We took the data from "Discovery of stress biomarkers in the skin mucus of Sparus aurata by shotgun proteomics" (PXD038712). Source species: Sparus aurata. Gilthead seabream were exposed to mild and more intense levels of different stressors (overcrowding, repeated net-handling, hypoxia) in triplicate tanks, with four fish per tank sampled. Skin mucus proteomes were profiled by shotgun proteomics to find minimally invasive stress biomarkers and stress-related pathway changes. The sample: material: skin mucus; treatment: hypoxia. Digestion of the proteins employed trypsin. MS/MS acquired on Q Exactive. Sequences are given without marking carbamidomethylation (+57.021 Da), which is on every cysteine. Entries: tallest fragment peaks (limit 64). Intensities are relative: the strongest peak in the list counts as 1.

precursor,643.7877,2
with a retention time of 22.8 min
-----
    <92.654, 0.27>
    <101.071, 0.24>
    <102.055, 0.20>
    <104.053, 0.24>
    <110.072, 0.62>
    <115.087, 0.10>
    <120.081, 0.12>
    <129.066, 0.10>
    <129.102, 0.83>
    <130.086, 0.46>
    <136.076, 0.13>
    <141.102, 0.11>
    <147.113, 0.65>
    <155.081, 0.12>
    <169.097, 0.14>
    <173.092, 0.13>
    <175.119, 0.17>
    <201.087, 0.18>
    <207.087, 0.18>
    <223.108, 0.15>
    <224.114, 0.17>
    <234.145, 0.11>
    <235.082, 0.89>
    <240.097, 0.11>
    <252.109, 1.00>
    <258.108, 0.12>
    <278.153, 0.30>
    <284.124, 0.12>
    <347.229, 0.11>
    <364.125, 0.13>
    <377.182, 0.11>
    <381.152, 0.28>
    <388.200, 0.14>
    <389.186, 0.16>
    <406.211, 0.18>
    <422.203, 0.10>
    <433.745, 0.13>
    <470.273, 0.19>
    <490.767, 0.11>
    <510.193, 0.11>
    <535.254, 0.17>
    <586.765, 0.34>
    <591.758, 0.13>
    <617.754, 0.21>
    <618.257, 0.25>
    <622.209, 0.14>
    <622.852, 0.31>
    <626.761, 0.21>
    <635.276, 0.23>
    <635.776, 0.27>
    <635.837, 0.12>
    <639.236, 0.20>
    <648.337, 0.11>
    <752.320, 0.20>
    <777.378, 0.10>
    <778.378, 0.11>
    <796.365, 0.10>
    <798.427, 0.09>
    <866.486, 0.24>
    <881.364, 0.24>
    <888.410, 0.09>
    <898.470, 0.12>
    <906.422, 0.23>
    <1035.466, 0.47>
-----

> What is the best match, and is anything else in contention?
- NHEEELEQMK [very high]

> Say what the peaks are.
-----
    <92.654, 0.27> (n/a)
    <101.071, 0.24> (imm Q)
    <102.055, 0.20> (imm E)
    <104.053, 0.24> (imm M)
    <110.072, 0.62> (imm H)
    <115.087, 0.10> (n/a)
    <120.081, 0.12> (n/a)
    <129.066, 0.10> (n/a)
    <129.102, 0.83> (y1-H2O)
    <130.086, 0.46> (y1-NH3)
    <136.076, 0.13> (n/a)
    <141.102, 0.11> (n/a)
    <147.113, 0.65> (y1)
    <155.081, 0.12> (n/a)
    <169.097, 0.14> (n/a)
    <173.092, 0.13> (n/a)
    <175.119, 0.17> (n/a)
    <201.087, 0.18> (n/a)
    <207.087, 0.18> (n/a)
    <223.108, 0.15> (n/a)
    <224.114, 0.17> (a2)
    <234.145, 0.11> (n/a)
    <235.082, 0.89> (b2-NH3)
    <240.097, 0.11> (internal-EQ-H2O)
    <252.109, 1.00> (b2)
    <258.108, 0.12> (internal-EQ)
    <278.153, 0.30> (y2)
    <284.124, 0.12> (n/a)
    <347.229, 0.11> (n/a)
    <364.125, 0.13> (b3-NH3)
    <377.182, 0.11> (n/a)
    <381.152, 0.28> (b3)
    <388.200, 0.14> (y3-H2O)
    <389.186, 0.16> (y3-NH3)
    <406.211, 0.18> (y3)
    <422.203, 0.10> (n/a)
    <433.745, 0.13> (n/a)
    <470.273, 0.19> (n/a)
    <490.767, 0.11> (n/a)
    <510.193, 0.11> (b4)
    <535.254, 0.17> (y4)
    <586.765, 0.34> (y9^2+)
    <591.758, 0.13> (n/a)
    <617.754, 0.21> (n/a)
    <618.257, 0.25> (n/a)
    <622.209, 0.14> (b5-NH3)
    <622.852, 0.31> (n/a)
    <626.761, 0.21> (n/a)
    <635.276, 0.23> (precursor-NH3^2+)
    <635.776, 0.27> (precursor-NH3^2+ isotope)
    <635.837, 0.12> (n/a)
    <639.236, 0.20> (b5)
    <648.337, 0.11> (y5)
    <752.320, 0.20> (b6)
    <777.378, 0.10> (y6)
    <778.378, 0.11> (n/a)
    <796.365, 0.10> (n/a)
    <798.427, 0.09> (n/a)
    <866.486, 0.24> (n/a)
    <881.364, 0.24> (b7)
    <888.410, 0.09> (y7-H2O)
    <898.470, 0.12> (n/a)
    <906.422, 0.23> (y7)
    <1035.466, 0.47> (y8)
-----

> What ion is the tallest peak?
That's b2 at m/z 252.109, in other words the first 2 residues (NH), charge 1+.

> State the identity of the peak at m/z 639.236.
The ion observed at m/z 639.236 is b5. It represents the first 5 residues (NHEEE), charge 1+.